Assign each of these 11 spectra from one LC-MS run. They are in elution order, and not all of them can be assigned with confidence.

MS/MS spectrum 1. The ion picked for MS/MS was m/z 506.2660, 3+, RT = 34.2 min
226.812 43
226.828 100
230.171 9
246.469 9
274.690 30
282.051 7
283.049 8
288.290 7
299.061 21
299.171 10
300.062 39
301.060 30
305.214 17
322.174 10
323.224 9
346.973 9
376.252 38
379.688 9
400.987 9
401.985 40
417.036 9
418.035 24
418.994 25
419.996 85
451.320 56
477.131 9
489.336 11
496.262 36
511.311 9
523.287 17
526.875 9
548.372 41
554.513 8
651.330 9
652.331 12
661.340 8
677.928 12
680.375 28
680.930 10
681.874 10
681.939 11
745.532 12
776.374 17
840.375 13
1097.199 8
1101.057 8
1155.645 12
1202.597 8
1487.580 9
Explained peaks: 451.320 y1, 548.372 y2, 274.690 y2 2+, 376.252 b1, 523.287 b2, 840.375 b5, 776.374 b5-CH4SO, 305.214 tag ion
Assignment: [TMTpro]-AM[Oxidation]SDDEPK[TMTpro]
Probability: 0.98
Lower-ranked matches: none
Calculated monoisotopic mass: 1515.7736 Da

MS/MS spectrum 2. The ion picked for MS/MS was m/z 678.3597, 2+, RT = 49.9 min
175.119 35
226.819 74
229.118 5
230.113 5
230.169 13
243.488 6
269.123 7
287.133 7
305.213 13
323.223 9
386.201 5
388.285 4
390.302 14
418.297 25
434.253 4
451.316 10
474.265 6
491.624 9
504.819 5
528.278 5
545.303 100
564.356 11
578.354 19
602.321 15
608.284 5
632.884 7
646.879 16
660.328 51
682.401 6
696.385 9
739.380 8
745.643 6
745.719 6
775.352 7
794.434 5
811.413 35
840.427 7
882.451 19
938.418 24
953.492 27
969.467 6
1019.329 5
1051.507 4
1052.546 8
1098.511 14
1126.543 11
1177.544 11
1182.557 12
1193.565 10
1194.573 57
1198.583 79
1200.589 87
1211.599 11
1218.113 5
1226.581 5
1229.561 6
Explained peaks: 175.119 y1, 474.265 y4, 545.303 y5, 660.328 y6, 775.352 y7, 938.418 y8, 418.297 b1, 696.385 b3, 811.413 b4, 882.451 b5, 953.492 b6, 1052.546 b7, 287.133 y2-NH3, 386.201 y3-NH3, 528.278 y5-NH3, 390.302 a1, 305.213 tag ion
Assignment: [TMTpro]-IYDDAAVER
Probability: 0.99
Lower-ranked matches: none
Calculated monoisotopic mass: 1354.7053 Da

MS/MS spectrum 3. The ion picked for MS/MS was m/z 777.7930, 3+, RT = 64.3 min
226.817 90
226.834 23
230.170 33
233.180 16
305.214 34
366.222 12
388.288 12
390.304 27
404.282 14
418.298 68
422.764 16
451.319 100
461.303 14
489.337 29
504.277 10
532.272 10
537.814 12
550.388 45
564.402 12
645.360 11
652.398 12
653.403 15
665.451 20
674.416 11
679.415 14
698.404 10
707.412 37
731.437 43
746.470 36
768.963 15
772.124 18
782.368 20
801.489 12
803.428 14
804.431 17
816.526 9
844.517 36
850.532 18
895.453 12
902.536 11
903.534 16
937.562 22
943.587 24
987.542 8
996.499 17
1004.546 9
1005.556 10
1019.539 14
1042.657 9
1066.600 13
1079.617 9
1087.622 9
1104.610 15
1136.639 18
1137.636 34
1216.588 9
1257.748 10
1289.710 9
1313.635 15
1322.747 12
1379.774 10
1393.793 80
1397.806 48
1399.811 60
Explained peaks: 451.319 y1, 564.402 y2, 665.451 y3, 850.532 y5, 937.562 y6, 537.814 y7 2+, 1289.710 y10, 645.360 y10 2+, 418.298 b1, 489.337 b2, 674.416 b4, 731.437 b5, 844.517 b6, 943.587 b7, 1042.657 b8, 1257.748 b11, 390.304 a1, 816.526 a6, 772.124 parent-NH3 3+, 305.214 tag ion
Assignment: [TMTpro]-LANAGIVVSAGHSNATLK[TMTpro]
Probability: 0.99
Lower-ranked matches: none
Calculated monoisotopic mass: 2330.3567 Da

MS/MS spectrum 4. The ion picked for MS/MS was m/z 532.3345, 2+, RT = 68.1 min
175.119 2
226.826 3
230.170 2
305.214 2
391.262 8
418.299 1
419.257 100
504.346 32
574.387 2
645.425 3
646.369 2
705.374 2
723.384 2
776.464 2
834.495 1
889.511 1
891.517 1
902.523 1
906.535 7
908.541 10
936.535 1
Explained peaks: 175.119 y1, 646.369 y6, 418.299 b1, 574.387 b3, 645.425 b4, 776.464 b5, 305.214 tag ion
Assignment: [TMTpro]-IGVAMLR
Probability: 0.90
Lower-ranked matches: none
Calculated monoisotopic mass: 1062.6544 Da

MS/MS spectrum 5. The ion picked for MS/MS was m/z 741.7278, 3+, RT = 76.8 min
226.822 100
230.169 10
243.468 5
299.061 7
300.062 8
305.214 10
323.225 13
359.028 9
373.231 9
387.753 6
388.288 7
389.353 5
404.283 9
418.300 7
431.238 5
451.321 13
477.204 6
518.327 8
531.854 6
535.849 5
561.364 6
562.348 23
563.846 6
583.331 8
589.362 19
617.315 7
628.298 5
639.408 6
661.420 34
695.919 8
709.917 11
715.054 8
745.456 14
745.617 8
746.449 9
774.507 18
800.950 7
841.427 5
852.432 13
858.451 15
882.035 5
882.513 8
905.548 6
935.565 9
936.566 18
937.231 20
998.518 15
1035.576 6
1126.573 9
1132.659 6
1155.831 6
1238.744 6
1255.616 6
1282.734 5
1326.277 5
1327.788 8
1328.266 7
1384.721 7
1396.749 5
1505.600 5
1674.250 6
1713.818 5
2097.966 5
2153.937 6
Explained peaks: 431.238 y3, 617.315 y4, 404.283 b1, 562.348 b3, 661.420 b4, 774.507 b5, 905.548 b6, 998.518 y8-CH4SO, 1126.573 y9-CH4SO, 305.214 tag ion
Assignment: [TMTpro]-VSAVLMQQGQM[Oxidation]IWQQR
Probability: 0.85
Lower-ranked matches: none
Calculated monoisotopic mass: 2222.1625 Da

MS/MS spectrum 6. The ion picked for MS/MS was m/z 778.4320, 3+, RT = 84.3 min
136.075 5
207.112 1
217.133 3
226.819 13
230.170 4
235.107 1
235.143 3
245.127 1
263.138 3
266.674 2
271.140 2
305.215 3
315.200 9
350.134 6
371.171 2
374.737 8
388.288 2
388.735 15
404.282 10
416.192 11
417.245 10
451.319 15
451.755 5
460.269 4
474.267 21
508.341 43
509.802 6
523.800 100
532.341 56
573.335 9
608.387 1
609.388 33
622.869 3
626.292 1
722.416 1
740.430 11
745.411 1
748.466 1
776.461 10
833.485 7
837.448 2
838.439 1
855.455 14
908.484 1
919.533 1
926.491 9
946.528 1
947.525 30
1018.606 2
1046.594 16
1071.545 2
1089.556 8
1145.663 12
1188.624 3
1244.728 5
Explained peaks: 451.319 y1, 508.341 y2, 609.388 y3, 740.430 y4, 855.455 y5, 926.491 y6, 1089.556 y7, 1188.624 y8, 404.282 b1, 532.341 b2, 776.461 b4, 833.485 b5, 947.525 b6, 1046.594 b7, 1145.663 b8, 1244.728 b9, 722.416 y4-H2O, 837.448 y5-H2O, 908.484 y6-H2O, 1071.545 y7-H2O, 748.466 a4, 919.533 a6, 207.112 int. YA-CO, 217.133 int. PF-CO, 235.107 int. YA, 235.143 int. VY-CO, 245.127 int. PF, 263.138 int. VY, 271.140 int. GNV, 350.134 int. YAD, 416.192 int. PFGN, 136.075 Y immonium, 305.215 tag ion
Assignment: [TMTpro]-VQPFGNVVVYADMTGK[TMTpro]
Probability: 0.99
Lower-ranked matches: none
Calculated monoisotopic mass: 2332.2746 Da

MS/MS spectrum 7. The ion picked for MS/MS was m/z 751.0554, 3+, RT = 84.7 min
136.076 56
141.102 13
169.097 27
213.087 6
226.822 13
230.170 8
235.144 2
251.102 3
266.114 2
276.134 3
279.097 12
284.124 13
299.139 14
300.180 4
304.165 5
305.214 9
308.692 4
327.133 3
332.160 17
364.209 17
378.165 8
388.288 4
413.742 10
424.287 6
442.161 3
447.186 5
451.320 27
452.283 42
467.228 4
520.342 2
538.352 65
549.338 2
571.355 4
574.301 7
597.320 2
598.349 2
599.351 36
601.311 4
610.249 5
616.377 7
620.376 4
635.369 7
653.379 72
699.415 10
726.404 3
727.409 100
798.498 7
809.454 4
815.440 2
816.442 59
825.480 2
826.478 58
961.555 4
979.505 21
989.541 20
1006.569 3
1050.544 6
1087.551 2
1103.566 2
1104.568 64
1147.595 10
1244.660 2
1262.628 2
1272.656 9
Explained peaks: 451.320 y1, 538.352 y2, 653.379 y3, 816.442 y4, 979.505 y5, 1050.544 y6, 1147.595 y7, 574.301 y7 2+, 1262.628 y8, 452.283 b1, 599.351 b2, 727.409 b3, 826.478 b4, 989.541 b5, 1104.568 b6, 1272.656 b8, 520.342 y2-H2O, 635.369 y3-H2O, 809.454 b4-NH3, 1087.551 b6-NH3, 424.287 a1, 571.355 a2, 699.415 a3, 1244.660 a8, 141.102 int. PA-CO, 169.097 int. PA, 213.087 int. DP, 251.102 int. YD-CO, 276.134 int. FQ, 279.097 int. YD, 284.124 int. DPA, 299.139 int. YY-CO, 327.133 int. YY, 332.160 int. PAY, 378.165 int. VYD, 442.161 int. YYD, 447.186 int. YDPA, 610.249 int. PAYYD, 136.076 Y immonium, 305.214 tag ion
Assignment: [TMTpro]-FFQVYDPAYYDSK[TMTpro]
Probability: 0.99
Lower-ranked matches: none
Calculated monoisotopic mass: 2250.1494 Da

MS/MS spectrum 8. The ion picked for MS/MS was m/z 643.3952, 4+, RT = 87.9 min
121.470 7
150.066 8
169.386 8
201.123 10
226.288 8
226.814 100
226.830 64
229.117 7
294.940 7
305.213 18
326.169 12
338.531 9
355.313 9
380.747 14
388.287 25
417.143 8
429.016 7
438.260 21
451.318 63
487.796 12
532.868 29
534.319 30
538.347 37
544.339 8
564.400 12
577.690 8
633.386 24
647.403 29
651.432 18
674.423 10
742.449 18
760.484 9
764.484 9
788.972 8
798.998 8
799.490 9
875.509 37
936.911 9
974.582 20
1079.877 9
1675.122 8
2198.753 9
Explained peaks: 451.318 y1, 538.347 y2, 651.432 y3, 742.449 y8 2+, 798.998 y9 2+, 534.319 b2, 647.403 b3, 760.484 b4, 875.509 b5, 974.582 b6, 633.386 int. AEK[TMTpro], 305.213 tag ion
Assignment: [TMTpro]-TQLIDVIAEK[TMTpro]AELSK[TMTpro]
Probability: 0.99
Lower-ranked matches: none
Calculated monoisotopic mass: 2569.5512 Da

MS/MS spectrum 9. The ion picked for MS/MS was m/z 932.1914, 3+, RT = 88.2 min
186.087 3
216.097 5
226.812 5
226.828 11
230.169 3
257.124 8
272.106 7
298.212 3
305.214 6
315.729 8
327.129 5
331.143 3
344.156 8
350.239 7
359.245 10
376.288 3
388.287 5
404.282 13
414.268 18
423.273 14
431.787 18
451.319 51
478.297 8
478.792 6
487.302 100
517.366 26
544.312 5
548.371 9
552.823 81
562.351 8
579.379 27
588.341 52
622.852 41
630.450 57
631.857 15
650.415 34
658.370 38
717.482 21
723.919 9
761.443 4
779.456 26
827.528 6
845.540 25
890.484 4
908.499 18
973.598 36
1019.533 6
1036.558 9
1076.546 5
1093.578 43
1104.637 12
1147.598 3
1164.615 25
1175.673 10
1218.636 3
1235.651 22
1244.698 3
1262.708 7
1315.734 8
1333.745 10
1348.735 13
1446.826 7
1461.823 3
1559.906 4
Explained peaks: 451.319 y1, 579.379 y2, 650.415 y3, 779.456 y4, 908.499 y5, 1036.558 y6, 1093.578 y7, 1164.615 y8, 1235.651 y9, 1348.735 y10, 1461.823 y11, 404.282 b1, 517.366 b2, 630.450 b3, 717.482 b4, 845.540 b5, 973.598 b6, 1104.637 b7, 1175.673 b8, 1262.708 b9, 1333.745 b10, 1446.826 b11, 1559.906 b12, 562.351 y2-NH3, 761.443 y4-H2O, 890.484 y5-H2O, 1019.533 y6-NH3, 1076.546 y7-NH3, 1147.598 y8-NH3, 1218.636 y9-NH3, 827.528 b5-H2O, 1244.698 b9-H2O, 1315.734 b10-H2O, 376.288 a1, 186.087 int. GQ, 216.097 int. SQ, 257.124 int. QQ, 298.212 int. AII, 331.143 int. QMA, 344.156 int. SQQ, 305.214 tag ion
Assignment: [TMTpro]-VILSQQMASAIIAAGQEEAQK[TMTpro]
Probability: 0.99
Lower-ranked matches: none
Calculated monoisotopic mass: 2793.5556 Da

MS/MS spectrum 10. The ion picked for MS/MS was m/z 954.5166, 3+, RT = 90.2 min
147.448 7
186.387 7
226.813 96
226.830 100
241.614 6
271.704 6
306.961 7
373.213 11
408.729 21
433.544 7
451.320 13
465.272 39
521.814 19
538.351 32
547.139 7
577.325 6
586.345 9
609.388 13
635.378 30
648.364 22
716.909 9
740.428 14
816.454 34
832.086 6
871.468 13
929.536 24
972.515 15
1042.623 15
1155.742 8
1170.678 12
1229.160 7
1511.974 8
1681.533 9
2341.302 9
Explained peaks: 451.320 y1, 538.351 y2, 609.388 y3, 740.428 y4, 871.468 y5, 972.515 y6, 577.325 b3, 648.364 b4, 816.454 b6, 929.536 b7, 1042.623 b8, 1170.678 b9
Assignment: [TMTpro]-TGNAPAILQVYEVGTATMMASK[TMTpro]
Probability: 0.60
Lower-ranked matches: [TMTpro]-TGNAPALLQVYEVGTATMMASK[TMTpro] (0.35)
These differ only by I and L, which have the same mass.

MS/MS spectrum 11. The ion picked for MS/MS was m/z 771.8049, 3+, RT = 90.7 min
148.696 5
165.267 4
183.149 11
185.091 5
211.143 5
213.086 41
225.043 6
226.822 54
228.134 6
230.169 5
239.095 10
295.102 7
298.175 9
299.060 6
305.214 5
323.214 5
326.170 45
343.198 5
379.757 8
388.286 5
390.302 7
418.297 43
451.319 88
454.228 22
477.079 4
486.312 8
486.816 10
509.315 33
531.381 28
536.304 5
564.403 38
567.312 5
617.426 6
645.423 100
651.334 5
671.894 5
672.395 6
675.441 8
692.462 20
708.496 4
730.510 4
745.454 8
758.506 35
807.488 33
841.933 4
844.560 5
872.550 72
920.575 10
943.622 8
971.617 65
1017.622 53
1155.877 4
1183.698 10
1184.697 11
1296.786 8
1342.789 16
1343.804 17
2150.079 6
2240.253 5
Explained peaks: 451.319 y1, 564.403 y2, 692.462 y3, 807.488 y4, 920.575 y5, 1017.622 y6, 509.315 y6 2+, 1342.789 y9, 671.894 y9 2+, 418.297 b1, 531.381 b2, 645.423 b3, 758.506 b4, 872.550 b5, 971.617 b6, 1183.698 b8, 1296.786 b9, 675.441 y3-NH3, 390.302 a1, 617.426 a3, 730.510 a4, 844.560 a5, 943.622 a6, 183.149 int. LP-CO, 185.091 int. PD-CO, 211.143 int. LP, 213.086 int. PD, 228.134 int. LN, 326.170 int. PDL, 454.228 int. PLDQ, 536.304 int. PDLPL, 567.312 int. PLDQI, 651.334 int. PDLPLD, 305.214 tag ion, 672.395 y9 2+ 13C, 1184.697 b8 13C, 1343.804 y9 13C
Assignment: [TMTpro]-ILNINVPDLPLDQIK[TMTpro]
Probability: 0.99
Lower-ranked matches: none
Calculated monoisotopic mass: 2312.3965 Da

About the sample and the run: The protein sample was treated with trypsin for digestion. The instrument used was Orbitrap Fusion Lumos.